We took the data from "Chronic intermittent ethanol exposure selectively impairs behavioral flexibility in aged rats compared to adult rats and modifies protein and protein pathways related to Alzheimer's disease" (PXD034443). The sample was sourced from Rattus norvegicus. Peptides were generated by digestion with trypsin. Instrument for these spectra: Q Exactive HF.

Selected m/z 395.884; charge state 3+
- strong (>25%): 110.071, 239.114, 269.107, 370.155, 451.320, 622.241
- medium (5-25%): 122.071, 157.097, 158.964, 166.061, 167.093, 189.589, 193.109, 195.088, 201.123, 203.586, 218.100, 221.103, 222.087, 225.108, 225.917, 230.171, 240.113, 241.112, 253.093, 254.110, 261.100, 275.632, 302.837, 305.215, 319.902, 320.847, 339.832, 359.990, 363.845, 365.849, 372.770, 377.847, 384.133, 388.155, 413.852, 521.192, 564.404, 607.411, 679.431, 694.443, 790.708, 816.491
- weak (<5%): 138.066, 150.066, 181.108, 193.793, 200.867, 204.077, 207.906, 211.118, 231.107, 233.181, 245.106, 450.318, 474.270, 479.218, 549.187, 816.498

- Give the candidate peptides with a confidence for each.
  THMHDLK[TMTpro] (98%)

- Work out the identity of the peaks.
  H immonium = 110.071, a2 = 211.118, b2-H2O = 221.103, b2 = 239.114, internal HM-CO = 241.112, b4-H2O^2 = 245.106, internal HD = 253.093, b4^2 = 254.110, internal HM = 269.107, whole tag = 305.215, b3 = 370.155, internal MHD = 384.133, y1 = 451.320, y5^2 = 474.270, internal HMHD = 521.192, y2 = 564.404, b5 = 622.241, y3 = 679.431, y4 = 816.491

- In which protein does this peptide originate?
  Septin-5 (Septin5, Q9JJM9), residues 290 to 296 (other genes whose proteins hold it: 1).